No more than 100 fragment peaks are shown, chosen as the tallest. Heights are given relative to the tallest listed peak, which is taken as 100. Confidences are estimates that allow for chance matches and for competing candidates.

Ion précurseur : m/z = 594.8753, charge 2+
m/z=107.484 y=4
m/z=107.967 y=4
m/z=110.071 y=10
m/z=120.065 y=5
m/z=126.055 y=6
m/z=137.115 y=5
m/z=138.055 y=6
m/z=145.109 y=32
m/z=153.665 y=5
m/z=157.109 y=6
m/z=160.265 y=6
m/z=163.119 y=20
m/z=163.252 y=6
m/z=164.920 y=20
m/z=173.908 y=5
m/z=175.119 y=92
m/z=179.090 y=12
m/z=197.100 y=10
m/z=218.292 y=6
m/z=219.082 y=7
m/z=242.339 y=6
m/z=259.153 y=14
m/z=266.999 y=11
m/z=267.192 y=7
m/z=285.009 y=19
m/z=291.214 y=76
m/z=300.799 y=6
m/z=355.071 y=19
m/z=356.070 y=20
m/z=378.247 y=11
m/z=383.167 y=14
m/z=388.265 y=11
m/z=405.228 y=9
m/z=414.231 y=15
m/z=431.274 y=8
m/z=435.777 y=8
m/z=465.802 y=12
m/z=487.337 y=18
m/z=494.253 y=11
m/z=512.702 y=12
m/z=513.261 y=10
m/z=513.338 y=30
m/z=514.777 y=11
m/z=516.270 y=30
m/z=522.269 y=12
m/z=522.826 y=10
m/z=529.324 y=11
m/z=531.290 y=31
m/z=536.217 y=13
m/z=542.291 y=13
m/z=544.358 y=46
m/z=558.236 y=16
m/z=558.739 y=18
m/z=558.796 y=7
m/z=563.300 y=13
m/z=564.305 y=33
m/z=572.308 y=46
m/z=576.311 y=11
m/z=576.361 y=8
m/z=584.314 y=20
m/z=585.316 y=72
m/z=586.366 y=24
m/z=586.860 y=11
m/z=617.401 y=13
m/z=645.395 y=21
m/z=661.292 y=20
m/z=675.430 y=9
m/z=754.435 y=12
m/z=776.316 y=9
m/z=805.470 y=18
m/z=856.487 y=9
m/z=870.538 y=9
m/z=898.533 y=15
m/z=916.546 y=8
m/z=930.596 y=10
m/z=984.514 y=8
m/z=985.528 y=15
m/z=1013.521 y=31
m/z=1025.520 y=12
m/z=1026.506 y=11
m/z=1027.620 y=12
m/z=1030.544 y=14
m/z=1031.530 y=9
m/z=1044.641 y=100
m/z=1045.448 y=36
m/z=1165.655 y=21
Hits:
  (+144.10)-NNK(+144.10)GPVK(+144.10)	leaning
Neutral mass: 1187.736 Da
Fragment ions: {"291.214": "y1", "544.358": "y4", "145.109": "tag ion", "586.366": "precursor-17^2", "645.395": "b3", "487.337": "y3", "898.533": "b6", "259.153": "b1", "617.401": "a3", "465.802": "y6^2", "930.596": "y6", "870.538": "a6"}

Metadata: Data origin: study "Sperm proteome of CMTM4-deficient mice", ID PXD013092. In terms of species, the sample is from Mus musculus. Experimental condition: material: sperm; itraq mix: Cmtm4 knockout and wild type. Enzyme used for proteolysis: trypsin. Measured on Q Exactive.